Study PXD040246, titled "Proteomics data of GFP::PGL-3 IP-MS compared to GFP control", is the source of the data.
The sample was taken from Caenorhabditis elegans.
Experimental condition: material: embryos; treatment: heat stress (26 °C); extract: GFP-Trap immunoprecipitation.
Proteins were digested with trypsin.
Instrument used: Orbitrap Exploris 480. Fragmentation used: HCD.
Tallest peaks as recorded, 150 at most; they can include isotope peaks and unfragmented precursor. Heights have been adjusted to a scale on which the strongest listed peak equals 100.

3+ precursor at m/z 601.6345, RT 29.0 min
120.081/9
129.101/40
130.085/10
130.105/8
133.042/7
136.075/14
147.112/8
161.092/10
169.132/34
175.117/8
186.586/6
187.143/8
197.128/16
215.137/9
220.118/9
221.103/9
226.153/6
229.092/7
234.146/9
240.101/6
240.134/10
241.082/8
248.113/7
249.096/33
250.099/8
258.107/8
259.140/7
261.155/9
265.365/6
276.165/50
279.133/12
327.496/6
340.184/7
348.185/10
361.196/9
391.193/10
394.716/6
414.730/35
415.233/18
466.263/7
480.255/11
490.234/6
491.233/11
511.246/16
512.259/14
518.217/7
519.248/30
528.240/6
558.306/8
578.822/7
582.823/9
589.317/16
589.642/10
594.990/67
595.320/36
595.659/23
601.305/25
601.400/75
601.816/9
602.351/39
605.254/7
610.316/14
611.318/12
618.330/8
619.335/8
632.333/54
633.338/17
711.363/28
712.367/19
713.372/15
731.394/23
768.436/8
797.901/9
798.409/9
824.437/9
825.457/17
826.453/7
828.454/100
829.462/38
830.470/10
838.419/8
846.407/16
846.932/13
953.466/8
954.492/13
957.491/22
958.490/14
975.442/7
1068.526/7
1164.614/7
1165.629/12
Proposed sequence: TSNNTSLQEPVIQDTR
P(correct): 99%
Calculated monoisotopic mass: 1801.8806 Da; Error: +0.6 ppm; Bonds covered: 10 of 15; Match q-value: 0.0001; Measured neutral mass: 1801.882 Da; Residues the ladder does not order: T1-T5, L7-Q8
Matched peaks:
175.117 → y1 +R
276.165 → y2 +T
391.193 → y3 +D
519.248 → y4 +Q
632.333 → y5 +I
731.394 → y6 +V
828.454 → y7 +P
414.730 → y7 2+
957.491 → y8 +E
518.217 → b5
605.254 → b6 +S
846.407 → b8 +LQ
975.442 → b9 +E
259.140 → y2-NH3
1068.526 → y9-NH3
161.092 → a2
415.233 → y7 2+ iso1
633.338 → y5 iso1
829.462 → y7 iso1
830.470 → y7 iso2
958.490 → y8 iso1